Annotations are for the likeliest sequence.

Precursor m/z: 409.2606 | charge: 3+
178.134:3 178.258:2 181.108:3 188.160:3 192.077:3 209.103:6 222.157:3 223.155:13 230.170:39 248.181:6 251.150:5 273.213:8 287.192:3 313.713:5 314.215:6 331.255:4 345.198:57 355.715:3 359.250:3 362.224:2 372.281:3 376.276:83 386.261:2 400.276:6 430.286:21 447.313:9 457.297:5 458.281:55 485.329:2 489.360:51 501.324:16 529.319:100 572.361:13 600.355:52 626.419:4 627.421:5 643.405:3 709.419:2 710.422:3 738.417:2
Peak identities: 376.276 -> y_1, 489.360 -> y_2, 626.419 -> y_3, 313.713 -> y_3^2, 345.198 -> b_1, 458.281 -> b_2, 529.319 -> b_3, 600.355 -> b_4, 359.250 -> y_1-NH3, 430.286 -> a_2, 501.324 -> a_3, 572.361 -> a_4, 181.108 -> int AH-CO, 209.103 -> int AH, 223.155 -> int HI-CO, 251.150 -> int HI, 230.170 -> whole tag
Candidates, best first:
* (+229.16)-DIAAHIK(+229.16) 0.99
Matched intensity: 86%; Cleavages seen: 6 of 6; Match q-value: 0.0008; Observed mass: 1224.760 Da

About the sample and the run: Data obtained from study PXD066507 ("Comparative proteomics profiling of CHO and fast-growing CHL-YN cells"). Source species: Cricetulus griseus. Digestion: trypsin. Run on Orbitrap Fusion Lumos, fragmented with HCD.